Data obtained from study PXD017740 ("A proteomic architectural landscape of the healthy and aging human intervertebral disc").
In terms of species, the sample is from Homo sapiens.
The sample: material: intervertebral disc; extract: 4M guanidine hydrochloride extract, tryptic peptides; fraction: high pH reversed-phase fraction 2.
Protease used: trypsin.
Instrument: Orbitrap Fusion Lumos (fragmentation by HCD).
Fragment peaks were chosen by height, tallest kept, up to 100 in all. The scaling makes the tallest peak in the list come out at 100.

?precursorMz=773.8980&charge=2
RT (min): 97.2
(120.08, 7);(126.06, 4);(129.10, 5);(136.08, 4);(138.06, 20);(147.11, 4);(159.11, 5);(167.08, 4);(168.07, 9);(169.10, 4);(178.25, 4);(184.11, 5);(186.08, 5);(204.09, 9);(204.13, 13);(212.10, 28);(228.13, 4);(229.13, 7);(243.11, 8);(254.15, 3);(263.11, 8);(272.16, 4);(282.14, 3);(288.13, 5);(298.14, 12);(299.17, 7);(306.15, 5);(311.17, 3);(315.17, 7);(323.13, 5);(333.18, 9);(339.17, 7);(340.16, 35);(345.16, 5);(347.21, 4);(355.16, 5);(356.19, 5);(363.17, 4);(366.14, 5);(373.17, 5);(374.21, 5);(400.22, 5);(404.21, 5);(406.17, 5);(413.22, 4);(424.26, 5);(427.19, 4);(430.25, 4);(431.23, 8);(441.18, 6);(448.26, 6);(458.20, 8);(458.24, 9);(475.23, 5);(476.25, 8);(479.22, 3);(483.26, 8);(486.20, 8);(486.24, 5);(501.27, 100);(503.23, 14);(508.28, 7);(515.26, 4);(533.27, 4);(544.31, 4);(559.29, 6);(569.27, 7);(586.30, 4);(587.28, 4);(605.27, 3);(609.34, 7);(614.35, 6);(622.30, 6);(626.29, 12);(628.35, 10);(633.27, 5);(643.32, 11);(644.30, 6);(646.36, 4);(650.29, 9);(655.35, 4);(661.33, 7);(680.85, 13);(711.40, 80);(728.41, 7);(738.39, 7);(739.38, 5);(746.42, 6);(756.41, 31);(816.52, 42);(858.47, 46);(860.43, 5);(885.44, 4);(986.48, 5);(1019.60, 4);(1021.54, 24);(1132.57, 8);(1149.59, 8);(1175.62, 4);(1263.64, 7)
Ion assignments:
* 147.11 = y1
* 204.13 = y2
* 333.18 = y3
* 404.21 = y4
* 501.27 = y5
* 614.35 = y6
* 711.40 = y7
* 858.47 = y8
* 1021.54 = y9
* 1149.59 = y10
* 1263.64 = y11
* 680.85 = y12^2
* 129.10 = y1-H2O
* 315.17 = y3-H2O
* 483.26 = y5-H2O
* 1132.57 = y10-NH3
* 169.10 = b2-H2O
* 159.11 = a2
* 298.14 = int(PAE)
* 340.16 = int(PNQ)
* 355.16 = int(PAEG)
* 406.17 = int(NQY)
* 427.19 = int(SPNQ)
* 503.23 = int(PNQY)
* 508.28 = int(PLPAE)
* 650.29 = int(PNQYF)
* 120.08 = imm(F)
* 136.08 = imm(Y)
Best candidate: VSPNQYFPLPAEGK
Chance of being right: 99%
Molecular formula: C72H107N17O21; Calculated mass: 1545.7827 Da; Mass error: -0.8 ppm; Intensity explained: 48%; Source protein: Target of Nesh-SH3 (ABI3BP, Q7Z7G0); Position in protein: 67-80; Taxon: Homo sapiens; Neutral mass: 1545.781 Da; Termini: one end was not made by the enzyme; Order not fixed by the main ion series: V1-S2